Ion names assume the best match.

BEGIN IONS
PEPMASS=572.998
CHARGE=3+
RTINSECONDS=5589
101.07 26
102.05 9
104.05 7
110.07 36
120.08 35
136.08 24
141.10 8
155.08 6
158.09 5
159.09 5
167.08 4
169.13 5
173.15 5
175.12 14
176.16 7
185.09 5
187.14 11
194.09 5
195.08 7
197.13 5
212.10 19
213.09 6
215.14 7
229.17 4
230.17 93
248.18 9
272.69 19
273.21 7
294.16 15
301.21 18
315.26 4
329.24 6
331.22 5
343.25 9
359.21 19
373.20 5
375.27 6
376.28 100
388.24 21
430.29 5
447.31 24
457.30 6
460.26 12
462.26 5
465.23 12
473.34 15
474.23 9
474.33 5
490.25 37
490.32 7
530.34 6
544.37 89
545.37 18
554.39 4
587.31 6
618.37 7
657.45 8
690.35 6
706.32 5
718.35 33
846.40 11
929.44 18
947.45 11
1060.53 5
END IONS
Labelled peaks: 376.28 [y1]; 447.31 [y2]; 272.69 [y3++]; 657.45 [y4]; 359.21 [b1]; 490.25 [b2]; 587.31 [b3]; 718.35 [b4]; 846.40 [b5]; 947.45 [b6]; 430.29 [y2-NH3]; 929.44 [b6-H2O]; 331.22 [a1]; 462.26 [a2]; 690.35 [a4]; 187.14 [TL-CO internal]; 197.13 [TL-H2O internal]; 215.14 [TL internal]; 101.07 [Q immonium]; 102.05 [E immonium]; 104.05 [M immonium]; 230.17 [intact tag]
Best match: [TMT6plex]-EMPMQTLIPAK[TMT6plex] 0.99
Modifications: a TMT 6/10/11-plex tag on the N-terminus and a TMT 6/10/11-plex tag on K11
Intensity explained: 48%
Bonds covered: 10 of 10
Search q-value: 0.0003
Measured neutral mass: 1715.972 Da
Residues the ladder does not order: none

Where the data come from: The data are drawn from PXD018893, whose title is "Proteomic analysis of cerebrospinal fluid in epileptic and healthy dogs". This one is from Canis lupus familiaris. Sample conditions: material: cerebrospinal fluid. Cleaved with trypsin. Instrument used: Q Exactive Plus.